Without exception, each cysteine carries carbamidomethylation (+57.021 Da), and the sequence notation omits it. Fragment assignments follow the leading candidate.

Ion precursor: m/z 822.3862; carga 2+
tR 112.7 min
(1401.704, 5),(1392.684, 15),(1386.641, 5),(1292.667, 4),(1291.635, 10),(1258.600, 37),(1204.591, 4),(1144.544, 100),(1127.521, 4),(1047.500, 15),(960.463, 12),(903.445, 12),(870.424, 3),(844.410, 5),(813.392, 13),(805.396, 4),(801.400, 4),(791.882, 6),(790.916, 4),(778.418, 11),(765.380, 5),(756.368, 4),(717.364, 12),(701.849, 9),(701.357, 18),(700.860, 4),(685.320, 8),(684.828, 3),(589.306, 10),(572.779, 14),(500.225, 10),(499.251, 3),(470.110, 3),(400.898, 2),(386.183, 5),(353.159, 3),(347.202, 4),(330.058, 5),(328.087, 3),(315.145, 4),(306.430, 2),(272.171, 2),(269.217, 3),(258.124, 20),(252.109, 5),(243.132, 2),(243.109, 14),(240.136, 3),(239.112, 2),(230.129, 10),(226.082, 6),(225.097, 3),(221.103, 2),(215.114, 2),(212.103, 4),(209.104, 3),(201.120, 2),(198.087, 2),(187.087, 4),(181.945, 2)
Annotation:
  347.202 y3
  589.306 y5
  717.364 y6
  903.445 y7
  960.463 y8
  1047.500 y9
  1144.544 y10
  572.779 y10(2+)
  1258.600 y11
  1386.641 y12
  258.124 b2
  386.183 b3
  500.225 b4
  1127.521 y10-NH3
  684.828 y12-H2O(2+)
  685.320 y12-NH3(2+)
  230.129 a2
  813.392 precursor-H2O(2+)
  212.103 internal NP
  215.114 internal QN-CO
  243.109 internal QN
  315.145 internal WQ
Shortlist:
1. AWQNPSGWQNQTAR (99%)
Mods: none
Chemical formula: C71H102N24O22
Calculated monoisotopic mass: 1642.7601 Da
Mass error: -1.3 ppm
Intensity explained: 65%
Cleavages seen: 9 of 13
From protein: Melanoma-associated antigen D1 (MAGED1, Q9Y5V3)
Precursor neutral mass: 1642.758 Da
Order not fixed by the main ion series: A1-W2, N10-Q11, T12-R14

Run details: The sample originates from Homo sapiens. Sample conditions: material: cell lysate tryptic digest; method: 1D RP UHPLC-MS/MS, 480 min gradient. The fragmentation method was HCD.